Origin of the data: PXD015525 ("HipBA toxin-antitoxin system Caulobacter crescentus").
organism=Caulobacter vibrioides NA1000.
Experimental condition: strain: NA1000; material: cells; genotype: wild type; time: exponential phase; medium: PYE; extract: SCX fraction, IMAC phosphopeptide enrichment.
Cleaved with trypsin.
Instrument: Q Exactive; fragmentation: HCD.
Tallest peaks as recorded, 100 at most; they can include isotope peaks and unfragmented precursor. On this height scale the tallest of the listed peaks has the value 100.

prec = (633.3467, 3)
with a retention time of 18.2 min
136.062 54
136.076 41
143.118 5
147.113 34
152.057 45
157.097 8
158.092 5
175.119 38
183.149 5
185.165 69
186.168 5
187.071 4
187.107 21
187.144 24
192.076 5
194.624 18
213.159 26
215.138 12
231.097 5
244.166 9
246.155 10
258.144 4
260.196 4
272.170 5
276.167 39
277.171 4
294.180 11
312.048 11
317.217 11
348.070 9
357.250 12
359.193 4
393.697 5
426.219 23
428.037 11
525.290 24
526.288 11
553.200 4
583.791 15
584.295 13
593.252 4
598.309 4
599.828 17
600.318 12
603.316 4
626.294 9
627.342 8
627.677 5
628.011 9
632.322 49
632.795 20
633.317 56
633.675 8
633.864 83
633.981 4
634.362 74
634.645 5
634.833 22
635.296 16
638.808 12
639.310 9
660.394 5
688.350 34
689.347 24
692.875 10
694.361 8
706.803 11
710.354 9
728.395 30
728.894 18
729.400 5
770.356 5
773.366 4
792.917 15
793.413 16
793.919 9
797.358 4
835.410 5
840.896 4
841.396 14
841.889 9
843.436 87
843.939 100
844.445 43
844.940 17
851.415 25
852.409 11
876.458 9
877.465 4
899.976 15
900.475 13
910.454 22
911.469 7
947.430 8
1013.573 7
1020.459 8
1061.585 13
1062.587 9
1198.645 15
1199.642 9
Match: VLTEASVHGKTDTLEGLK
Confidence in the match: 0.99
Modified residues: none
Molecular formula: C82H140N22O29
Bond coverage: 12 of 17
From protein: DNA-directed RNA polymerase subunit beta' (rpoC, Q9AAU1)
Species: Caulobacter vibrioides
Measured neutral mass: 1897.018 Da
Order not fixed by the main ion series: S6-V7, G9-K10, T11-D12, T13-E15
Identified fragments: y16^2+i = 843.939 | y16^2 = 843.436 | a2 = 185.165 | y16^2+2i = 844.445 | y1 = 147.113 | y14^2 = 728.395 | b2 = 213.159 | y14^2+i = 728.894 | y16^2+3i = 844.940 | y11^2 = 599.828 | y15^2+i = 793.413 | y11 = 1198.645 | y15^2 = 792.917 | y17^2 = 899.976 | y10 = 1061.585 | y17^2+i = 900.475 | y17^3 = 600.318 | y3 = 317.217 | y13^2 = 692.875 | y15^2+2i = 793.919 | y8 = 876.458 | p-H2O^3+2i = 628.011 | y11+i = 1199.642 | y10+i = 1062.587 | p-H2O^3 = 627.342 | a2+i = 186.168 | y6 = 660.394 | p-H2O^3+i = 627.677 | y14^2+2i = 729.400 | internal ASV = 258.144 | y2 = 260.196 | y8+i = 877.465